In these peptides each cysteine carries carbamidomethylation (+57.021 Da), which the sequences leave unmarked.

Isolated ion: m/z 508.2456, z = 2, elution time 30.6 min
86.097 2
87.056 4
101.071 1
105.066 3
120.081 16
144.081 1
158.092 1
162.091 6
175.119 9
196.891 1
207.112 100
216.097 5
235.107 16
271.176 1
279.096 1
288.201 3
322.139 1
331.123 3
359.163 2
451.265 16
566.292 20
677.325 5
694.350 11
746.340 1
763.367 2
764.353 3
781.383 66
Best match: SFSQDYLR - secure
Modified residues: none | Chemical formula: C45H66N12O15 | Matched intensity: 94% | Cleavages seen: 6 of 7 | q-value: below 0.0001 | Protein match: HMG box domain-containing protein (SMACR_02857, A0A8S8ZTQ2) | Species: Sordaria macrospora | Order not fixed by the main ion series: S1-F2
Peaks accounted for: 86.097 = L/I immonium, 101.071 = Q immonium, 120.081 = F immonium, 158.092 = y1-17, 175.119 = y1, 207.112 = a2, 216.097 = internal SQ, 235.107 = b2, 271.176 = y2-17, 279.096 = internal DY, 288.201 = y2, 322.139 = b3, 331.123 = internal SQD, 451.265 = y3, 566.292 = y4, 677.325 = y5-17, 694.350 = y5, 763.367 = y6-18, 764.353 = y6-17, 781.383 = y6

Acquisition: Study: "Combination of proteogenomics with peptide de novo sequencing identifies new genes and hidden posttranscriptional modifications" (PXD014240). The sample material stems from Sordaria macrospora. Sample conditions: strain: R19027 (wild type); genotype: wild type; genome: PRJNA391581; material: mycelium; time: 7 days; medium: BMM liquid medium; method: trypsin digestion, pH 8. Proteolysis was carried out with trypsin.